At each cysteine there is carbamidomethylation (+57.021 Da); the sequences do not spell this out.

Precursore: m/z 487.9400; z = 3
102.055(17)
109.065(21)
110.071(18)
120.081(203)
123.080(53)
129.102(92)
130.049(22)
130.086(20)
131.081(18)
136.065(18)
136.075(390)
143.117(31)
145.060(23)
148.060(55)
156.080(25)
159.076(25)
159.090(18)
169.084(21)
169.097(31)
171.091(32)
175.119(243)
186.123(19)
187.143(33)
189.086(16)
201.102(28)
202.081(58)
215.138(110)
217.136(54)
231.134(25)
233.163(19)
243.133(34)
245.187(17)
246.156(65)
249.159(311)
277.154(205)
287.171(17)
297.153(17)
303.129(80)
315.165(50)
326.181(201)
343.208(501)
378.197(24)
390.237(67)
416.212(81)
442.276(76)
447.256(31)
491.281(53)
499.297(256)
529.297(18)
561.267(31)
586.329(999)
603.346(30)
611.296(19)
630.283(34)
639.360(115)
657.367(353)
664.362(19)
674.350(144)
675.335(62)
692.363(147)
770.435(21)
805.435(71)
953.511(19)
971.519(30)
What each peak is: {"175.12": "y1+ +R", "246.16": "y2+ +A", "343.21": "y3+ +P", "442.28": "y4+ +V", "499.30": "y5+ +G", "586.33": "y6+ +S", "657.37": "y7+ +A", "971.52": "y10+ +SNL", "277.15": "b2+ +IY", "390.24": "b3+ +L", "491.28": "b4+ +T", "692.36": "b6+ +SN", "326.18": "y3-NH3+", "639.36": "y7-H2O+", "953.51": "y10-H2O+", "674.35": "b6-H2O+", "675.34": "b6-NH3+", "249.16": "a2+", "664.36": "a6+", "131.08": "AS-CO internal", "145.06": "SG internal", "159.08": "AS internal", "169.10": "PA internal", "187.14": "LT-CO internal", "189.09": "TS internal", "202.08": "SN internal", "215.14": "LT internal", "297.15": "SNL-H2O internal", "303.13": "TSN internal", "315.17": "SNL internal", "416.21": "LTSN internal", "136.08": "imm. Y"}
Possible peptides:
  IYLTSNLASGVPAR (99%)
Formula: C65H108N18O20; Bond coverage: 11 of 13; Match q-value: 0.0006; From protein: Immunoglobulin kappa variable 4-68 (Igkv4-68, A0A0B4J1I7); Protein's organism: Mus musculus; Order not fixed by the main ion series: I1-Y2, S5-N6

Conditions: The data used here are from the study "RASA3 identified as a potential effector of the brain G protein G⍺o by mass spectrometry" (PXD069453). The biological material was derived from Mus musculus. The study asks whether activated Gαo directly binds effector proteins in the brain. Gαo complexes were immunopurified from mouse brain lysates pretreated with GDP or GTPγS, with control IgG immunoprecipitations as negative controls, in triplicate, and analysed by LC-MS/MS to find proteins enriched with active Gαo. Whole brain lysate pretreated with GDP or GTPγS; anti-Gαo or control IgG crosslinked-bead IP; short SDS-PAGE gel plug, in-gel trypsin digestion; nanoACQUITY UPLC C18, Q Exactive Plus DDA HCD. Digest: trypsin. Acquisition was done on Q Exactive Plus.